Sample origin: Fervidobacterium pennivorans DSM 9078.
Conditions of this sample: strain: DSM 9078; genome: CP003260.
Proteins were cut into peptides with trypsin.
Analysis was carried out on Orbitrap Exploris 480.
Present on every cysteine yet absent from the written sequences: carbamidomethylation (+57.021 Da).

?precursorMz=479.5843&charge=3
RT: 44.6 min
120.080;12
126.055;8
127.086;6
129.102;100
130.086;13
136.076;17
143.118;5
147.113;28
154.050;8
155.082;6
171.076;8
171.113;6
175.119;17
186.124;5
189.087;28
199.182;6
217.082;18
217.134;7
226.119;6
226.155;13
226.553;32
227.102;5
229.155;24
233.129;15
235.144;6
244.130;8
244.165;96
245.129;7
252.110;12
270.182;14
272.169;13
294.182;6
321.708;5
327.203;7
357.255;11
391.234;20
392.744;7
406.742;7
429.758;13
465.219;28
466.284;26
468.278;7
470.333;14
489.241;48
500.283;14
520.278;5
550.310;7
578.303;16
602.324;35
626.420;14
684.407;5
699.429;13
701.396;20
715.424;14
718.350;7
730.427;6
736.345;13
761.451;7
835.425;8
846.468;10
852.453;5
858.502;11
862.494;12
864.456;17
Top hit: SELDKYVIGQER [confident]
Modifications: none; Elemental formula: C62H101N17O22; Monoisotopic mass: 1435.7307 Da; Mass error: +0.3 ppm; Bond coverage: 6 of 11; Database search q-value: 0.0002; Source protein: ATP-dependent Clp protease ATP-binding subunit ClpX (clpX, H9UCB7); Taxon: Fervidobacterium pennivorans; Observed mass: 1435.731 Da
Fragment matches:
- Imm-Y, 136.076
- y1+, 175.119
- a2+, 189.087
- b2+, 217.082
- internal VIG, 270.182
- internal KYV, 391.234
- y4+, 489.241
- internal LDKY, 520.278
- y5+, 602.324
- y6+, 701.396
- b6+, 736.345
- b7+, 835.425
- y7+, 864.456